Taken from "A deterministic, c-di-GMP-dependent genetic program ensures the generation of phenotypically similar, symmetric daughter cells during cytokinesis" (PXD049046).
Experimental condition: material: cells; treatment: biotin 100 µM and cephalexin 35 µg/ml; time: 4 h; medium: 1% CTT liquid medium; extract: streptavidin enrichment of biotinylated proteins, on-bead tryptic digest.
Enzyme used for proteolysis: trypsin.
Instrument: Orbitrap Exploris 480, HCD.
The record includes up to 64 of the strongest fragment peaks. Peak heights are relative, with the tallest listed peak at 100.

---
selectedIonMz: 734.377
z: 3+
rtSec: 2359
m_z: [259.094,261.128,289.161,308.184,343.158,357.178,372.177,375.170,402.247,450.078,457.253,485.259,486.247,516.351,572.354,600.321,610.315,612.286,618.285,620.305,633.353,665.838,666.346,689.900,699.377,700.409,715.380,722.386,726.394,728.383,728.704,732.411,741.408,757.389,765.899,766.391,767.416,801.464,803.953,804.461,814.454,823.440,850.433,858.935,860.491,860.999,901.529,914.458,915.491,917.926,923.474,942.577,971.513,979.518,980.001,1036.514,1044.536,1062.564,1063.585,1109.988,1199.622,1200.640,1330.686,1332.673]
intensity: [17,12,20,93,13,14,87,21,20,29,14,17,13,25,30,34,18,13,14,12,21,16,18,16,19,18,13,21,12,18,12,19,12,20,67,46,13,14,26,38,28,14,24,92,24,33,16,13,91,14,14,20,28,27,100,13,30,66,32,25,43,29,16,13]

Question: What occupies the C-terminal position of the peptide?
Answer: That is arginine (R).

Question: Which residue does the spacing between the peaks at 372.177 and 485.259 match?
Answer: The spacing comes out at 113.082. That corresponds to leucine or isoleucine (L/I), residue mass 113.084.

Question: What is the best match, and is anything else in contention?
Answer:
- LEELWSLMHFTNQGLLGGR [high, 99%]

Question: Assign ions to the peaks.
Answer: 259.094 -> int. EE; 289.161 -> y3; 372.177 -> b3; 402.247 -> y4; 485.259 -> b4; 572.354 -> y6; 600.321 -> y11^2; 665.838 -> y12^2; 700.409 -> y7; 722.386 -> y13^2; 728.383 -> p-18^3; 728.704 -> p-17^3; 757.389 -> y14-17^2; 765.899 -> y14^2; 814.454 -> y8; 850.433 -> y15-17^2; 858.935 -> y15^2; 915.491 -> y9; 980.001 -> y17^2; 1044.536 -> y18^2; 1062.564 -> y10; 1199.622 -> y11; 1330.686 -> y12

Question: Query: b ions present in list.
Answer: b3 and b4.

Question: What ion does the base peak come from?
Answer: m/z: 980.001 | Ion: y17^2 | Description: the last 17 residues (ELWSLMHFTNQGLLGGR), charge 2+

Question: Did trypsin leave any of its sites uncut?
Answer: No site was missed.